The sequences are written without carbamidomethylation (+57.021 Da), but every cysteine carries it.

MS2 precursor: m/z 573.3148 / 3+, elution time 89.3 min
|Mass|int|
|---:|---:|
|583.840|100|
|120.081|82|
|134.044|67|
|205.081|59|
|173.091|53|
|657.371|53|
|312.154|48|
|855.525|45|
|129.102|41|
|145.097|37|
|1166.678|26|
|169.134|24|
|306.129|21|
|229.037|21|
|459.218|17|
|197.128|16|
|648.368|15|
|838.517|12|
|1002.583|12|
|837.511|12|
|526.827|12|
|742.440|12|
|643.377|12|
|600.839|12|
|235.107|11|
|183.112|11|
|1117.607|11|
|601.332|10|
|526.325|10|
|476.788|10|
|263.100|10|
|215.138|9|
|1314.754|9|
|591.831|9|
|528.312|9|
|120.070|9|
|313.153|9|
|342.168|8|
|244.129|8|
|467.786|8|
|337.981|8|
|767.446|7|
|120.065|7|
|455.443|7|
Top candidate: KN(deam)GVKITLPVDFVTAD
Assignment confidence: 0.98
PTMs: deamidation on N2
Calculated mass: 1716.9298 Da
Matched intensity: 80%
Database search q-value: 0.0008
Protein: Phosphoglycerate kinase 1 (PGK1, P00558)
Residues: 275-290
Explained peaks: y1 134.04, y2 205.08, y3 306.13, b2 244.13, b5 528.31, b7 742.44, b8 855.53, b9 2+ 476.79, b10 2+ 526.33, b11 1166.68, b11 2+ 583.84, b12 2+ 657.37, b8-H2O 837.51, b9-H2O 2+ 467.79, b12-H2O 2+ 648.37, int TA-CO 145.10, int PV-CO 169.13, int TA 173.09, int PV 197.13, int IT 215.14, int DF-CO 235.11, int DF 263.10, int PVD 312.15, int PVDF 459.22, imm(F) 120.08, b10 2+ isotope 526.83, b8-H2O isotope 838.52

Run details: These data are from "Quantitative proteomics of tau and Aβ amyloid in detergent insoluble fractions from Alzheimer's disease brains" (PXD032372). Sample from Homo sapiens. The sample: material: frontal cortex; clinical group: Alzheimer's disease. enzyme=Lys-N. Peptides were fragmented with HCD and the spectra were recorded on Orbitrap Eclipse.